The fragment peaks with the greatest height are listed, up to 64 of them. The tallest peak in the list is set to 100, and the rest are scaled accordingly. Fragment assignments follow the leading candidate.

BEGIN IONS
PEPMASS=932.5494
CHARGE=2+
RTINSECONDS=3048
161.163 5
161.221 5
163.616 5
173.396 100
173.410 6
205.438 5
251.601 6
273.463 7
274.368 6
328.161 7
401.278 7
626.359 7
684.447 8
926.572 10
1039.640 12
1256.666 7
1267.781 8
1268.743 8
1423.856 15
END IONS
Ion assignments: 684.447 (y6); 926.572 (y8); 1039.640 (y9); 1267.781 (y11); 1423.856 (y13); 328.161 (b3)
Sequence: AQQLGVEVIELPVLLSR [0.90]
Calculated monoisotopic mass: 1863.0829 Da
Mass error: +0.7 ppm
Bonds covered: 6 of 16
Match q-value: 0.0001
Protein match: DNA ligase (ligA, A0A0D8FYL9)
Order not shown by the fragments: A1-Q3, G5-V6, E7-V8, E10-L11, P12-R17

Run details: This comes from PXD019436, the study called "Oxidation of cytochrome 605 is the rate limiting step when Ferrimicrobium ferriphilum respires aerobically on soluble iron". Sample species: Ferrimicrobium acidiphilum DSM 19497. Recorded for this sample: run type: fraction series; strain: DSM 19497; material: cells; fraction: basic reverse phase fraction 02. Protease: trypsin. Recorded with HCD fragmentation (instrument: Orbitrap Fusion).